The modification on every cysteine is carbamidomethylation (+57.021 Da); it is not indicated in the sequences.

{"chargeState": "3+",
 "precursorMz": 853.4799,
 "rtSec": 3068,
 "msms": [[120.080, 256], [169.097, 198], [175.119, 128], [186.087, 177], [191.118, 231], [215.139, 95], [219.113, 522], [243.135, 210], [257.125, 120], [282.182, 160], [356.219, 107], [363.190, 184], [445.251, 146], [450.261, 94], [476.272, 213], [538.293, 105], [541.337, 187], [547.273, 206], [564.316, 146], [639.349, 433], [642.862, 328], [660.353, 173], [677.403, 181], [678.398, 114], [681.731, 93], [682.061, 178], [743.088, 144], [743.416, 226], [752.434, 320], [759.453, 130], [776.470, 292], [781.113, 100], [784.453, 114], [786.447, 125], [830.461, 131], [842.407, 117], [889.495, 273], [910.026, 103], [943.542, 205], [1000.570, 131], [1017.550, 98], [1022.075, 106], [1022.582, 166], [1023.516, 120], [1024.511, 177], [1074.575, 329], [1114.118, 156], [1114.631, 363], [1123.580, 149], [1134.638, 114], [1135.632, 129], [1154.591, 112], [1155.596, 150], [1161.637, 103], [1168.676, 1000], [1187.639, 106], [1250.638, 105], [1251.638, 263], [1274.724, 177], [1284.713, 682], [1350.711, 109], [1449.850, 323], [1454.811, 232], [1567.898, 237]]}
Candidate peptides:
  FALPSPQHILGLPIGQHIYLSTR - 99%
Modifications: none; Elemental formula: C120H188N32O30; Calculated mass: 2557.4169 Da; Precursor error: +0.4 ppm; Bonds covered: 14 of 22; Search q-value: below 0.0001; Source protein: NADH-cytochrome b5 reductase 3 (Cyb5r3, Q9DCN2); Species: Mus musculus; Observed mass: 2557.418 Da; Order taken from the database: F1-A2, P4-S5, P6-I9, Y19-T22
Fragment matches: 175.12 y1 +R, 639.35 y5, 752.43 y6 +I, 889.50 y7 +H, 445.25 y7++, 1017.55 y8 +Q, 1074.58 y9 +G, 1187.64 y10 +I, 1284.71 y11 +P, 642.86 y11++, 1454.81 y13 +GL, 1567.90 y14 +L, 784.45 y14++, 1022.08 y18++, 1114.12 y20++ +PS, 743.09 y20+++, 219.11 b2 +FA, 1161.64 b11, 1274.72 b12 +L, 191.12 a2, 282.18 internal ALP, 120.08 F immonium, 1022.58 y18++ iso1

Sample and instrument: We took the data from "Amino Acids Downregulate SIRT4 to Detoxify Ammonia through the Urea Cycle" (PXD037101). Organism: Mus musculus. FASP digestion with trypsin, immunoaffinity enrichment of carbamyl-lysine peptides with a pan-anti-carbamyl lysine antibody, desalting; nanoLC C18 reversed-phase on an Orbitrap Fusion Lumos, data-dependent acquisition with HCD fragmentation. Recorded for this sample: material: liver; extract: carbamyl-lysine peptide immunoenrichment. The enzyme used for digestion was trypsin. Spectra were acquired by HCD fragmentation; the instrument was Orbitrap Fusion Lumos.